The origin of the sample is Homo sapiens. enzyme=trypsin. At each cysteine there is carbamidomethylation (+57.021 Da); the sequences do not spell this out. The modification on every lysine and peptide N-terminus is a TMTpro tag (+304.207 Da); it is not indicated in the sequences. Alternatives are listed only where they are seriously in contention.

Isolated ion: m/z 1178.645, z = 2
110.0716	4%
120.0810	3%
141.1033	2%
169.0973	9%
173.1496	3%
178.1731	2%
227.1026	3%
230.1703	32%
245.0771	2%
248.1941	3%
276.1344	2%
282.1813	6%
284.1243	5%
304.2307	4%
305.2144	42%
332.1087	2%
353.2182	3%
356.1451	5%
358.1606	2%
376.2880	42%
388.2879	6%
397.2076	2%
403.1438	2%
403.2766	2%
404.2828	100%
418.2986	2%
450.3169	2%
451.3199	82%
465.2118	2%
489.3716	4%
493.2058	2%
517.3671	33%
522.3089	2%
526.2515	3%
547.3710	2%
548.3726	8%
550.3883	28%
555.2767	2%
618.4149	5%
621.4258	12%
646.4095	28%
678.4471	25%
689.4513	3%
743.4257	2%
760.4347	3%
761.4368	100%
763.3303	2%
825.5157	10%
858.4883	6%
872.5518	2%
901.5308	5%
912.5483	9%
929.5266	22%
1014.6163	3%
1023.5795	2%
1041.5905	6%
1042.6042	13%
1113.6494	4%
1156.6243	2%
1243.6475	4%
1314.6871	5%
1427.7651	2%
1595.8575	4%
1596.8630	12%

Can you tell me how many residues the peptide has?
It has 17 residues.

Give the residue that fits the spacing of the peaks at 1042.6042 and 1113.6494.
A difference of 71.0452 is observed; it matches alanine (A), residue mass 71.0371.

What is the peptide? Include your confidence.
VLEDPAIASDESFGAVK - 0.99

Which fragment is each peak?
ion	m/z
imm F	120.0810
int(PA-CO)	141.1033
int(PA)	169.0973
int(ED)	245.0771
int(FGA)	276.1344
int(PAI)	282.1813
int(DPA)	284.1243
tag ion	305.2144
int(SDE)	332.1087
int(PAIA)	353.2182
int(LED)	358.1606
a_1	376.2880
int(DPAI)	397.2076
int(ASDE)	403.1438
b_1	404.2828
y_1	451.3199
a_2	489.3716
b_2	517.3671
y_2	550.3883
int(PAIASD)	555.2767
a_3	618.4149
y_3	621.4258
b_3	646.4095
y_4	678.4471
b_4-H2O	743.4257
b_4	761.4368
y_5	825.5157
b_5	858.4883
a_6	901.5308
y_6	912.5483
b_6	929.5266
a_7	1014.6163
y_7-H2O	1023.5795
y_7	1041.5905
b_7	1042.6042
b_8	1113.6494
y_8	1156.6243
y_9	1243.6475
y_10	1314.6871
y_11	1427.7651
y_13	1595.8575